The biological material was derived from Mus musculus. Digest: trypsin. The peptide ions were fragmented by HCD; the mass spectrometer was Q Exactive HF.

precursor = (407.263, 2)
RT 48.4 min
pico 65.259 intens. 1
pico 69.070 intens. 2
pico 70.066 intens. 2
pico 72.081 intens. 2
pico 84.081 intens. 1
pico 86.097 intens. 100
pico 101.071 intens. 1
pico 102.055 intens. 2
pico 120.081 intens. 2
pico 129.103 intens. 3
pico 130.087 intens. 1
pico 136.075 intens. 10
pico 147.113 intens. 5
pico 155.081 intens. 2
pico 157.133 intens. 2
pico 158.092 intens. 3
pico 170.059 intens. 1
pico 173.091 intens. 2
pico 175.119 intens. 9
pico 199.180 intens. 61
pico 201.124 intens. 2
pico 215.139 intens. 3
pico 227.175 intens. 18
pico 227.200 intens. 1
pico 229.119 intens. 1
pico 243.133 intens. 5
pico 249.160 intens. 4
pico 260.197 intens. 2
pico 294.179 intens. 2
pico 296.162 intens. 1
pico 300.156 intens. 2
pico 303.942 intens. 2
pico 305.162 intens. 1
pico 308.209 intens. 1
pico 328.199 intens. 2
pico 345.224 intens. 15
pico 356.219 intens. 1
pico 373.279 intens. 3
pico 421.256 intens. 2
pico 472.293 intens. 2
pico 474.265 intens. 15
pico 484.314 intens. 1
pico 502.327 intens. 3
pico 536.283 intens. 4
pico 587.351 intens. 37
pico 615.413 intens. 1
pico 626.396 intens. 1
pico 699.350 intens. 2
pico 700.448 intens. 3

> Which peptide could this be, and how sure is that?
LIIEGIR, probability 98%

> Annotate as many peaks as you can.
* 86.097 = immonium L/I
* 102.055 = immonium E
* 158.092 = y1-17
* 175.119 = y1
* 199.180 = a2
* 215.139 = IE-28 internal
* 227.175 = b2
* 243.133 = IE internal
* 294.179 = y5^2
* 300.156 = IEG internal
* 328.199 = y3-17
* 345.224 = y3
* 356.219 = IIE internal
* 474.265 = y4
* 587.351 = y5

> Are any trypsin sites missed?
None.

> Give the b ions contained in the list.
b2.

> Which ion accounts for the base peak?
The identity of the m/z 86.097 peak is immonium L/I: the immonium ion of leucine or isoleucine.

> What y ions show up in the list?
y1, y3, y4 and y5.